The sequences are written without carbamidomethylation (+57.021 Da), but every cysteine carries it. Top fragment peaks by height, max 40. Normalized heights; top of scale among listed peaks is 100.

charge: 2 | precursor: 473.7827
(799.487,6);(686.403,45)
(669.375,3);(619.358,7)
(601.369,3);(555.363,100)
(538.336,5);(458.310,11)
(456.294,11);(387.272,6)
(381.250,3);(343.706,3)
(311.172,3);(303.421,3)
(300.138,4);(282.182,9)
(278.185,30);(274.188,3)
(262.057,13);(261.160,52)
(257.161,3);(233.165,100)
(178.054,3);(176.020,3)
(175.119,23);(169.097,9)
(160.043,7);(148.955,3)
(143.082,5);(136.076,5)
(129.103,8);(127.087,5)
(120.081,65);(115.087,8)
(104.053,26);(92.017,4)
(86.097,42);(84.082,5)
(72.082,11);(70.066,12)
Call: FLMPAIVR
Posterior probability: 99%
Chemical formula: C45H75N11O9S | Theoretical neutral mass: 945.5470 Da | Explained intensity: 85% | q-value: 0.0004 | Taxon: Candidatus Nitrospira | Neutral mass: 945.551 Da | Order not fixed by the main ion series: none
Fragment assignments: 175.119 -> y1 +R | 274.188 -> y2 +V | 387.272 -> y3 +I | 458.310 -> y4 +A | 555.363 -> y5 +P | 278.185 -> y5 2+ | 686.403 -> y6 +M | 343.706 -> y6 2+ | 799.487 -> y7 +L | 261.160 -> b2 +FL | 257.161 -> y2-NH3 | 538.336 -> y5-NH3 | 669.375 -> y6-NH3 | 233.165 -> a2 | 169.097 -> int(PA) | 282.182 -> int(PAI) | 300.138 -> int(MPA) | 381.250 -> int(PAIV) | 70.066 -> immonium P | 72.082 -> immonium V | 86.097 -> immonium L/I | 104.053 -> immonium M | 120.081 -> immonium F

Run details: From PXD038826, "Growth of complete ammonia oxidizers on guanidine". Derived from Candidatus Nitrospira inopinata. Proteomics of the comammox bacterium Nitrospira inopinata grown on guanidine or ammonium as sole substrate. The design compares protein expression between the two substrate treatments, with replicate cultures. Proteolysis: trypsin. Spectra were recorded on Q Exactive HF using HCD fragmentation.